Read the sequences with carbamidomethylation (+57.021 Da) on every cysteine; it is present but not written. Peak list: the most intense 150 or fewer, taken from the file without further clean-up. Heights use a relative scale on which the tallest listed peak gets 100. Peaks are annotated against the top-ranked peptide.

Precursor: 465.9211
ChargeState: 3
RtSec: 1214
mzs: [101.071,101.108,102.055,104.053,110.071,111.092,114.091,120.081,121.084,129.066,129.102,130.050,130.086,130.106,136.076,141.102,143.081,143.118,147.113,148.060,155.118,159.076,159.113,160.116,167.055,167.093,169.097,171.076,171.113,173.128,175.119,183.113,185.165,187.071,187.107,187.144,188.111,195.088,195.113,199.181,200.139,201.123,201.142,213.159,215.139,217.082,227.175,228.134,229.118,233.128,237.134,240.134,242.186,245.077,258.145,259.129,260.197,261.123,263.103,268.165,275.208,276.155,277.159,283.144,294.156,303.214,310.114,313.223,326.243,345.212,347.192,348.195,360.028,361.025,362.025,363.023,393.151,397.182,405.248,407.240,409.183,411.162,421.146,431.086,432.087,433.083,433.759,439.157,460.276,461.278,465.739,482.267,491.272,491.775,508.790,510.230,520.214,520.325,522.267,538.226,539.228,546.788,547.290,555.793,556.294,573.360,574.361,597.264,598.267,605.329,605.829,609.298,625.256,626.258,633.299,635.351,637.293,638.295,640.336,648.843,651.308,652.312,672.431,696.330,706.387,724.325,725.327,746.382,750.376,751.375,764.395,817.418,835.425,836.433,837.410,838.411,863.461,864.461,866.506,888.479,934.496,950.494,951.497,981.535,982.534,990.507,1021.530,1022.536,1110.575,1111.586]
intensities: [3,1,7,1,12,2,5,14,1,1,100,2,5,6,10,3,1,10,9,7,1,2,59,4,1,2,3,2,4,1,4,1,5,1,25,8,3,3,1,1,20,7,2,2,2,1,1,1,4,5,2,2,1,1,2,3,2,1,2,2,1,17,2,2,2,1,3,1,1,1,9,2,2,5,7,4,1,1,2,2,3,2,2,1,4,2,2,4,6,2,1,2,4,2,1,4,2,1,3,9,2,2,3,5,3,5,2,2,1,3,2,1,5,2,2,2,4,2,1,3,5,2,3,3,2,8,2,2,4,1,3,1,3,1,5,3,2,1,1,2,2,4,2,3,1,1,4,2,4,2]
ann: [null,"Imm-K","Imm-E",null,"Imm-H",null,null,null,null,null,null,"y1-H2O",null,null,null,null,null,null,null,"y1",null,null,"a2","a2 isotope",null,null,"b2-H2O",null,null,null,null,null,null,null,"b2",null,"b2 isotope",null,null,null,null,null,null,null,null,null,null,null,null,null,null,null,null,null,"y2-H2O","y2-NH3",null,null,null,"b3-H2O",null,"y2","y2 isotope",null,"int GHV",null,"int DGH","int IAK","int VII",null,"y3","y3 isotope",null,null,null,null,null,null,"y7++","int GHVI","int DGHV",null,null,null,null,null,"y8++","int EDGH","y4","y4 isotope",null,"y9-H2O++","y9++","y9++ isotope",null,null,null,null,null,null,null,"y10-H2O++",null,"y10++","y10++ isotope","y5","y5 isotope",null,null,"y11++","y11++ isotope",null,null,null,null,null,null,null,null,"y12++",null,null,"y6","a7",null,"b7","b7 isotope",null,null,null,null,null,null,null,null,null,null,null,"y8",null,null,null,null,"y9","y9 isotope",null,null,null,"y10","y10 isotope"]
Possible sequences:
#1 VSVEDGHVIIAKE (confidence 99%)
Modified residues: none
Monoisotopic mass: 1394.7405 Da
Error: +0.7 ppm
Intensity explained: 38%
Cleavages seen: 12 of 12
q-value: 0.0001
Protein match: Phosphoribosylglycinamide formyltransferase (purN, C7G6J7)
Location: 197-209
Stretches of unproven order: none

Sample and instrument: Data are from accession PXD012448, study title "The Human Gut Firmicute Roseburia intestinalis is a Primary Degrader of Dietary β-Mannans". Sample from Roseburia intestinalis L1-82. Sample conditions: strain: L1-82; genome: PRJNA30005; medium: YCFA with 0.5% glucose; time: mid-exponential phase. Digest: trypsin. The mass spectrometer used was Q Exactive, with HCD as the fragmentation method.